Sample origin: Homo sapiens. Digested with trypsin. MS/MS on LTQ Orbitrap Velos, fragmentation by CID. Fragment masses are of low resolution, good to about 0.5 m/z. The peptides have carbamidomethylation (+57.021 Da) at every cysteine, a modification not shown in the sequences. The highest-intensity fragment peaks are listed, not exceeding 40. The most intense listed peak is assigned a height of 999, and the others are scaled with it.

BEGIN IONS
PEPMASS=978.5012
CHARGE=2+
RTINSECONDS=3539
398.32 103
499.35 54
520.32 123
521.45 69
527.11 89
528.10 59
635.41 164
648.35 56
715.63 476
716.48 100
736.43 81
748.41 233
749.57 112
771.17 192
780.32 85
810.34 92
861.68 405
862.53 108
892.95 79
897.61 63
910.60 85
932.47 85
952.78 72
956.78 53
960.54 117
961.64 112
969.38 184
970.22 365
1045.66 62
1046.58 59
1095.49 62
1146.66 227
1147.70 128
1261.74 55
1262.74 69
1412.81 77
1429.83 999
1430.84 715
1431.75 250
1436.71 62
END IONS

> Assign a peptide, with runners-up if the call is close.
* YAYEPADTALLLDNMKK | 99%

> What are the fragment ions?
y13 (1429.83) | y13 M+1 (1430.84) | y13++ (715.63) | y15++ or y7 (861.68) | y6 (748.41) | y10 (1146.66) | y14-H2O++ (771.17) | prec-H2O++ (969.38) | y5 (635.41) | y10 M+1 (1147.70) | y4 (520.32) | y6 M+1 (749.57) | b3 (398.32) | b7 (810.34) | b4 (527.11) | y14++ (780.32) | y13-NH3 (1412.81) | b13 (1436.71) | b10 (1095.49) | y9 (1045.66) | y11 (1261.74) | a4 (499.35)

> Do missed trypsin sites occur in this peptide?
The sequence shows 1: after K16.